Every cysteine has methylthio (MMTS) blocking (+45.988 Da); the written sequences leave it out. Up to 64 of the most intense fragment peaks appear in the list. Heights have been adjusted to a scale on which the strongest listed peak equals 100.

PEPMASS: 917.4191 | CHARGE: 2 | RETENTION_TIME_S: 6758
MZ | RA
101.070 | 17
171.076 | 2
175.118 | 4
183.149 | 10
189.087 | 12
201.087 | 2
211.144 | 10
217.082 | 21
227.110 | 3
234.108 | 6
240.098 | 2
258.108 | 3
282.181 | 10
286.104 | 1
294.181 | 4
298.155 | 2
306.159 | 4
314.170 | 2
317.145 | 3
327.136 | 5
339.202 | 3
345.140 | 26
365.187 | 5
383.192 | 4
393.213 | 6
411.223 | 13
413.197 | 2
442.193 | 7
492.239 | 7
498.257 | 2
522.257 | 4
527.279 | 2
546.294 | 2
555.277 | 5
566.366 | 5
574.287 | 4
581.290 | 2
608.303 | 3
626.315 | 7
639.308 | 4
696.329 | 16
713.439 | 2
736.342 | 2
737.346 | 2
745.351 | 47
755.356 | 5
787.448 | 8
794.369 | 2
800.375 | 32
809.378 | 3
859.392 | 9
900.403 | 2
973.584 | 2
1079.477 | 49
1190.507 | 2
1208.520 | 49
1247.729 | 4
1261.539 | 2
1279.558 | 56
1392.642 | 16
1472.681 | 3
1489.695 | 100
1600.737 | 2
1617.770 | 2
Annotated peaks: 1489.70 (y12+), 1279.56 (y10+), 1208.52 (y9+), 1079.48 (y8+), 745.35 (y12++), 800.38 (y13-H2O++), 345.14 (b3+), 217.08 (b2+), 101.07 (immonium Q), 696.33 (y5+), 1392.64 (y11+), 411.22 (internal PLAE), 189.09 (a2+), 183.15 (internal PL-CO), 282.18 (internal PLA), 211.14 (internal PL), 859.39 (y6+), 442.19 (b4+), 626.32 (b6+), 492.24 (y3+), 755.36 (b7+), 555.28 (b5+), 175.12 (y1+), 574.29 (internal PLAEY), 639.31 (y4+), 306.16 (y2+), 258.11 (internal EQ), 809.38 (y13++), 339.20 (internal QPL), 317.15 (a3+), 608.30 (b6-H2O+), 737.35 (b7-H2O+), 527.28 (a5+), 736.34 (y12-H2O++), 240.10 (internal EQ-H2O), 1600.74 (y13-NH3+), 900.40 (b8-H2O+), 1190.51 (y9-H2O+), 314.17 (internal LAE), 201.09 (internal AE), 1261.54 (y10-H2O+)
Top hit: SEQPLAEYGYGFWMR (0.99)
PTMs: none
Formula: C85H116N20O24S
Intensity explained: 88%
Bond coverage: 12 of 14
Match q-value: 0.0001
Observed mass: 1832.824 Da
Residues whose order the peaks leave open: S1-E2, Y8-G9

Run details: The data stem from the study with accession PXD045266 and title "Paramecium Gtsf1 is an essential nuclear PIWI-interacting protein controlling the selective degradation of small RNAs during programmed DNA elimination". Sample organism: Paramecium triaurelia. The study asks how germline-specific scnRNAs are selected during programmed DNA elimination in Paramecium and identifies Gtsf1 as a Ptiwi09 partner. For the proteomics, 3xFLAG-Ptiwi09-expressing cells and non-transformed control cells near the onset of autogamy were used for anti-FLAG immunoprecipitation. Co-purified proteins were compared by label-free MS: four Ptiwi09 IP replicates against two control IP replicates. Recorded for this sample: strain: 51; material: whole cells; time: about 1.5 h before onset of autogamy; extract: anti-FLAG immunoprecipitation. Digestion of the proteins employed trypsin. Tandem mass spectra were obtained on LTQ Orbitrap Elite.